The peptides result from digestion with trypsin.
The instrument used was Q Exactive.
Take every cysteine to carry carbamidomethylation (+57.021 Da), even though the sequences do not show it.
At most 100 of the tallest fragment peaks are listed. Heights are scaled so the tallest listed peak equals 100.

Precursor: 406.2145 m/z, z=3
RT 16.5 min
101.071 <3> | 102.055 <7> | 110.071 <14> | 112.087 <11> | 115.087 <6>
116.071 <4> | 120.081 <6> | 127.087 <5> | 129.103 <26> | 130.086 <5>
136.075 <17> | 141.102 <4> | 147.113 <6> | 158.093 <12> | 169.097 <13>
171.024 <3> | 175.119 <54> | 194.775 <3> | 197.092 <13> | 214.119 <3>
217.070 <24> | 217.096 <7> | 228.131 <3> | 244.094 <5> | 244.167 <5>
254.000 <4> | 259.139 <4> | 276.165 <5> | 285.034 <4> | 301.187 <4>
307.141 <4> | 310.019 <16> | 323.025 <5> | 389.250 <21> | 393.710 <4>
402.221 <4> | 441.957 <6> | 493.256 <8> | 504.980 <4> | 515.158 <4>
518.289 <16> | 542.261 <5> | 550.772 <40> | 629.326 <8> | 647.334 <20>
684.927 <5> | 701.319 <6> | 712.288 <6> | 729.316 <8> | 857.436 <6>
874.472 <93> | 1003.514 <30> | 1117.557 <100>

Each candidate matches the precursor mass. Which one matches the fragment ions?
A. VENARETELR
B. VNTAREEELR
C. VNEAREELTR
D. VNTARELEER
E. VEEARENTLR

C, that is, VNEAREELTR. Ion matches (b and y): 6 for A, 4 for B, 10 for C, 4 for D and 3 for E.

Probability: 99%
Ion assignments:
- Imm-E, 102.06
- Imm-R-NH3, 112.09
- y1-NH3, 158.09
- y1, 175.12
- b2-NH3, 197.09
- b2, 214.12
- NE internal, 244.09
- y2-NH3, 259.14
- y2, 276.17
- y3, 389.25
- y6-NH3²⁺, 393.71
- y6²⁺, 402.22
- y8-H2O²⁺, 493.26
- y4, 518.29
- y9-NH3²⁺, 550.77
- y5-H2O, 629.33
- y5, 647.33
- y7, 874.47
- y8, 1003.51
- y9, 1117.56